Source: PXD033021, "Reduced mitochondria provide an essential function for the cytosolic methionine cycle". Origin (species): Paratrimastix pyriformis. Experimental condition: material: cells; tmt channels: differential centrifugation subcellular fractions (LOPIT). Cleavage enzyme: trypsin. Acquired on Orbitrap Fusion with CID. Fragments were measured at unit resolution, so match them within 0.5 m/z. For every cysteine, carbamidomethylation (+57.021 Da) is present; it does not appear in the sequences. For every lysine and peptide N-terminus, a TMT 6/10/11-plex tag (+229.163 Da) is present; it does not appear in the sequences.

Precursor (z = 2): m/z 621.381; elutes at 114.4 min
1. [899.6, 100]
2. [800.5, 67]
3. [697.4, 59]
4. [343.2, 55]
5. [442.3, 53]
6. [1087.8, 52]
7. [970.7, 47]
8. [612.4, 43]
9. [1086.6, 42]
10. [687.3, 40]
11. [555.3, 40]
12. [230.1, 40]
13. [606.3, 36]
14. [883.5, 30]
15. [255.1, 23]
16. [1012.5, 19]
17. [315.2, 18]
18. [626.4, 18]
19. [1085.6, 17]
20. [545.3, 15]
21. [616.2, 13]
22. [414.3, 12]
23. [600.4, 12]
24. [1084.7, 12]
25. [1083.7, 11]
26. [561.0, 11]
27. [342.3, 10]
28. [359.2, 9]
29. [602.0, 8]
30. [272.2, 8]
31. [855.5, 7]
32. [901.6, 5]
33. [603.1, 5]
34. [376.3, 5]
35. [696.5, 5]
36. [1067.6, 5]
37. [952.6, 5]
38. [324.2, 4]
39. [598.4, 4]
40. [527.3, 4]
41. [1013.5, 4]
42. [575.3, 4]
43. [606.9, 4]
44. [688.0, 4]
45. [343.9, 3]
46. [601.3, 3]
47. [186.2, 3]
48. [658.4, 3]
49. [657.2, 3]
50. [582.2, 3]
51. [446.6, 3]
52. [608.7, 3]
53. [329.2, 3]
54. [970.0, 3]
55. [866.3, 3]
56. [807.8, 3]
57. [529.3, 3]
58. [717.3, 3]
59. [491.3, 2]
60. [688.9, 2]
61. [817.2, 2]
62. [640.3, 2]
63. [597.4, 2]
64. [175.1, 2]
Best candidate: LVLAAWSPR 0.99
Mods: only the fixed ones | Explained intensity: 64% | Bond coverage: 8 of 8 | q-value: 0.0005 | Precursor neutral mass: 1240.747 Da | Stretches of unproven order: none
Fragment annotation:
175.1	y1
272.2	y2
359.2	y3
545.3	y4
616.2	y5
687.3	y6
800.5	y7
899.6	y8
343.2	b1
442.3	b2
555.3	b3
626.4	b4
697.4	b5
883.5	b6
970.7	b7
1067.6	b8
255.1	y2-17
952.6	b7-18
315.2	a1
414.3	a2
855.5	a6
612.4	p-18^2